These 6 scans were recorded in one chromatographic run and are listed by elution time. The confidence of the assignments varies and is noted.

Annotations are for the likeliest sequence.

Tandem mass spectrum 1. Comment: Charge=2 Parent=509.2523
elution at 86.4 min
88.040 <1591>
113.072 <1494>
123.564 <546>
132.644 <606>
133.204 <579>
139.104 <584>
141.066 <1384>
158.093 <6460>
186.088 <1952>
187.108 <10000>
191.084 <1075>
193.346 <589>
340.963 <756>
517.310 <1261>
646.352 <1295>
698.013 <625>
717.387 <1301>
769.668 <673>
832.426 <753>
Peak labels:
517.310,y5
646.352,y6
717.387,y7
832.426,y8
186.088,b2
158.093,a2
88.040,immonium D
Sequence: NADAEGTLAR
Match confidence: 90%
Calculated mass: 1016.4887 Da
Share of listed intensity explained: 44%

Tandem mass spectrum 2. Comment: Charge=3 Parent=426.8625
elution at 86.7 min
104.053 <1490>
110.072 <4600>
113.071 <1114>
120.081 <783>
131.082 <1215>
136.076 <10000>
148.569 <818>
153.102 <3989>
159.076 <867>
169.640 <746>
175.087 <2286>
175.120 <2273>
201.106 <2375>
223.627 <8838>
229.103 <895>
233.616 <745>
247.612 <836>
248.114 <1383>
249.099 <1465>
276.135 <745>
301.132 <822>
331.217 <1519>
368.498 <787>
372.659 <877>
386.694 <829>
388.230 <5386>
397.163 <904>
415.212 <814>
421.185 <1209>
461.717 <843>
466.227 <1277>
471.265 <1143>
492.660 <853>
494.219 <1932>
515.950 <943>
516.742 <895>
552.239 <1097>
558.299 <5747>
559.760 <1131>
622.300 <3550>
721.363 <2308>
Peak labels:
175.120,y1
388.230,y4
622.300,y6
461.717,y8++
229.103,b2
494.219,b4
247.612,b4++
372.659,b6++
471.265,y5-CH4SO
558.299,y6-CH4SO
721.363,y7-CH4SO
516.742,y9-H2O++
201.106,a2
466.227,a4
421.185,prec-NH3+++
301.132,HY internal
397.163,MQH internal
104.053,immonium M
110.072,immonium H
136.076,immonium Y
Sequence: PMQHYSM[Oxidation]GGVR
Match confidence: 99%
Calculated mass: 1277.5645 Da
Share of listed intensity explained: 60%

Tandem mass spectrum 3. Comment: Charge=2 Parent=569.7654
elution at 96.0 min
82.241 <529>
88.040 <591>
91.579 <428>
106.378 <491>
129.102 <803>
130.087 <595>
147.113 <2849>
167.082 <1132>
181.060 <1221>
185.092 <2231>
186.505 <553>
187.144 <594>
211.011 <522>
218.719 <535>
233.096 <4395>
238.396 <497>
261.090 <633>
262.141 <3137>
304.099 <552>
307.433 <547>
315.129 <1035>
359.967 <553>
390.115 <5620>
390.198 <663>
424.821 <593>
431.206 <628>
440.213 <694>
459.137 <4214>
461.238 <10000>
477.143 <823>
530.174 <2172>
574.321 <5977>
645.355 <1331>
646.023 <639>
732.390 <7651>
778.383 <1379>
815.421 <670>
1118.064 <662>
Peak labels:
147.113,y1
262.141,y2
390.198,y3
461.238,y4
574.321,y5
645.355,y6
261.090,b2
129.102,y1-H2O
130.087,y1-NH3
233.096,a2
315.129,AQD internal
88.040,immonium D
Sequence: EMMTAIAQDK via the M+1 peak
Match confidence: 90%
Calculated mass: 1136.5206 Da
Share of listed intensity explained: 47%

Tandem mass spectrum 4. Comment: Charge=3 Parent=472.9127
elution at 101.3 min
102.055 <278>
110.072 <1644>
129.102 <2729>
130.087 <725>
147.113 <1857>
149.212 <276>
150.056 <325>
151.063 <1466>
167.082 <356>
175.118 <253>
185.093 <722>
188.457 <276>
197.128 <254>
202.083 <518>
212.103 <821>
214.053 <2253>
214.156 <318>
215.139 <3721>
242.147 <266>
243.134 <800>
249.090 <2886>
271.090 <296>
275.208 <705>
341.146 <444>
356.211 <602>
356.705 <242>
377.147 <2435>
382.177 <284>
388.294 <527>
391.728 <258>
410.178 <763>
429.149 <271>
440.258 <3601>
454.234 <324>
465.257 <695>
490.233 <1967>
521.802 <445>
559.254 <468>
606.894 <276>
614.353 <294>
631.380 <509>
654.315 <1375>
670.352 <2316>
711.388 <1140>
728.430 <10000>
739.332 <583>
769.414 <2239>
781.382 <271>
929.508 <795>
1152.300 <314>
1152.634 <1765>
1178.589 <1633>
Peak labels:
147.113,y1
275.208,y2
388.294,y3
631.380,y5
728.430,y6
929.508,y8
465.257,y8++
521.802,y9++
129.102,y1-H2O
130.087,y1-NH3
614.353,y5-NH3
356.211,y6-NH3++
1152.634,y10-H2O
341.146,PNE internal
454.234,PNEI internal
102.055,immonium E
Sequence: N[Deamidated]MQLSNPNEIKK
Match confidence: 50%
Alternatives: NMQLSNPNEIKK via the M+1 peak, 30%; NMQ[Deamidated]LSNPNEIKK, 5%
The extra dalton could be deamidation or an isotope peak.

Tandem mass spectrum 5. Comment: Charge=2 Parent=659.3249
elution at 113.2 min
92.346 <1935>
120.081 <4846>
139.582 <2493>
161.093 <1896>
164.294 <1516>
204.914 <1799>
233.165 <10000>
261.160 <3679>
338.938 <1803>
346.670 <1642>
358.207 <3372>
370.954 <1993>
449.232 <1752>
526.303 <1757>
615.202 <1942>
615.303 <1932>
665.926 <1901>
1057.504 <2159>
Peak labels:
358.207,y3
615.303,y5
261.160,b2
1057.504,b9
233.165,a2
120.081,immonium F
Sequence: FLAQNEQEPNK
Match confidence: 50%

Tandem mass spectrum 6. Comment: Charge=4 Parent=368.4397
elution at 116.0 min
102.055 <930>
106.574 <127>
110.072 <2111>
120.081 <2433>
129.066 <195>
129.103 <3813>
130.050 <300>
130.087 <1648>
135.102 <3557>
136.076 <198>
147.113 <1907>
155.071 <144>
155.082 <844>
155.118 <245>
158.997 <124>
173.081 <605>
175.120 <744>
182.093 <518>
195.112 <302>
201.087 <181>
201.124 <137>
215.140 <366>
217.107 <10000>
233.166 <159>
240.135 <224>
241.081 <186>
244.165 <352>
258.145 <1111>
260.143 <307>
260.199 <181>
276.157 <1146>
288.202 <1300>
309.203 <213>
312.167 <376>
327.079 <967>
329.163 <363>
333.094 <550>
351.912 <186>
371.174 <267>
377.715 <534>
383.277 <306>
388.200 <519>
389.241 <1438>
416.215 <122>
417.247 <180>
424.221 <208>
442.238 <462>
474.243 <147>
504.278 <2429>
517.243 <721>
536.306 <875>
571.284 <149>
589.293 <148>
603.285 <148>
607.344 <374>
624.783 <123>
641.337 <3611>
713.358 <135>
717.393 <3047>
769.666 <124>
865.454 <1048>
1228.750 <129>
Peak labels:
175.120,y1
288.202,y2
417.247,y3
504.278,y4
641.337,y5
377.715,y6++
442.238,y7++
260.143,b2
388.200,b3
517.243,b4
312.167,y5-H2O++
865.454,y7-H2O
371.174,b3-NH3
102.055,immonium E
110.072,immonium H
Sequence: KMQEAEIHSEIR
Match confidence: 99%
Calculated mass: 1469.7297 Da
Share of listed intensity explained: 28%

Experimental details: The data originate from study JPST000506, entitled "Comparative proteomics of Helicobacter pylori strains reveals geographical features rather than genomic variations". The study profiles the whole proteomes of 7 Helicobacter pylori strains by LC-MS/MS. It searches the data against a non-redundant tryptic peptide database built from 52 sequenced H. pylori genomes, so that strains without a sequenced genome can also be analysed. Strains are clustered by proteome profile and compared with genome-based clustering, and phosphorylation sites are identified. Protease: trypsin.